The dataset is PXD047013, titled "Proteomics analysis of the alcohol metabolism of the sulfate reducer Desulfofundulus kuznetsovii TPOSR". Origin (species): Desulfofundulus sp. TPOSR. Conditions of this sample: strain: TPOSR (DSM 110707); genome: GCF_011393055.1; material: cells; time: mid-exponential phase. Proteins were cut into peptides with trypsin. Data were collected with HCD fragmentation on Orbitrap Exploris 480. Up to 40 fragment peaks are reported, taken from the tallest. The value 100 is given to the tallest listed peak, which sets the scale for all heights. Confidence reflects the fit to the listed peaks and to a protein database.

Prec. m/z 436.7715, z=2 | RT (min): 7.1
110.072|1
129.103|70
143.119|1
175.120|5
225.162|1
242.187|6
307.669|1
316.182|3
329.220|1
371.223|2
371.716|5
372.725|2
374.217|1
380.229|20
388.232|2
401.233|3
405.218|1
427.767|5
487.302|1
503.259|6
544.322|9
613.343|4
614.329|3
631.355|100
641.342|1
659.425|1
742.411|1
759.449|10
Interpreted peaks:
175.120 → y1+
374.217 → y3+
487.302 → y4+
544.322 → y5+
631.355 → y6+
316.182 → y6++
759.449 → y7+
380.229 → y7++
242.187 → b2+
329.220 → b3+
613.343 → y6-H2O+
614.329 → y6-NH3+
307.669 → y6-NH3++
371.223 → y7-H2O++
371.716 → y7-NH3++
225.162 → b2-NH3+
427.767 → parent-H2O++
What it could be:
1. IKSGIQAR	99%
Modifications: none; Chemical formula: C37H69N13O11; Monoisotopic mass: 871.5240 Da; Share of listed intensity explained: 66%; Bond coverage: 6 of 7; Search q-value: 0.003; Cleavage: one end was not made by the enzyme